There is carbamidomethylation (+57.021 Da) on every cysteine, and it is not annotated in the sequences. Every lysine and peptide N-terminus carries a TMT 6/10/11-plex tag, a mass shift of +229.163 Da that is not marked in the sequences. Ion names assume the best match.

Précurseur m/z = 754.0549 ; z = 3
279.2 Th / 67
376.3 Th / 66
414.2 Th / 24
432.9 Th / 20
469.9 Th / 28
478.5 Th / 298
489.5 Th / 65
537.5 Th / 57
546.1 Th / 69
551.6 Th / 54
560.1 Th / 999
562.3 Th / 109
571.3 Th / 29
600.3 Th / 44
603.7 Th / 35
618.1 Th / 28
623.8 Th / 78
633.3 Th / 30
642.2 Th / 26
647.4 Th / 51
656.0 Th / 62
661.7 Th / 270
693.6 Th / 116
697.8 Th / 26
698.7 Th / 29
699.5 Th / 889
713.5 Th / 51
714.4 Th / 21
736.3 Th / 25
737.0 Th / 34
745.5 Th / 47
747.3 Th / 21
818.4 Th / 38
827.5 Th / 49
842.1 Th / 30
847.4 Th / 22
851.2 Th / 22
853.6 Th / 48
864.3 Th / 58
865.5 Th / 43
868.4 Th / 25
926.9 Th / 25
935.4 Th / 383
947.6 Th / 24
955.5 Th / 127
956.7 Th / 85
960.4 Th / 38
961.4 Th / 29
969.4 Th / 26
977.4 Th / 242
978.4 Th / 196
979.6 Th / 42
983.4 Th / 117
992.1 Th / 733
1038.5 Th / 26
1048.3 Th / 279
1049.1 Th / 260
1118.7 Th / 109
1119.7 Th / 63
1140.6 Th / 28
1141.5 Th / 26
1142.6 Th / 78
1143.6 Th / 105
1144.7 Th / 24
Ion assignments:
y2 +IF	279.2
y9	1142.6
b3 +LEQ	600.3
b4 +L	713.5
b5 +N	827.5
b6 +Q	955.5
b6++	478.5
b7 +Y	1118.7
b7++	560.1
b13++	935.4
b15++ +LI	1048.3
b4 iso1	714.4
b6 iso1	956.7
b7 iso1	1119.7
Suggested sequence: LEQLNQYPDFNNYLIF (prob. 90%)
PTMs: only the fixed ones
Molecular formula: C104[13C]4H155N22[15N]O30
Precursor mass error: +0.6 ppm
Explained intensity: 37%
Bonds covered: 8 of 15
Residues the ladder does not order: L1-Q3, P8-Y13

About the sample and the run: Source species: Homo sapiens. Experimental condition: material: cells (streptavidin-enriched proximity-labeled proteins); genotype: doxycycline-inducible AT1R-APEX overexpression; extract: biotin-streptavidin enrichment; method: TMT multiplexed labeling, Orbitrap. The digestion used trypsin. The spectra were recorded with CID fragmentation. Fragments were measured at unit resolution, so match them within 0.5 m/z.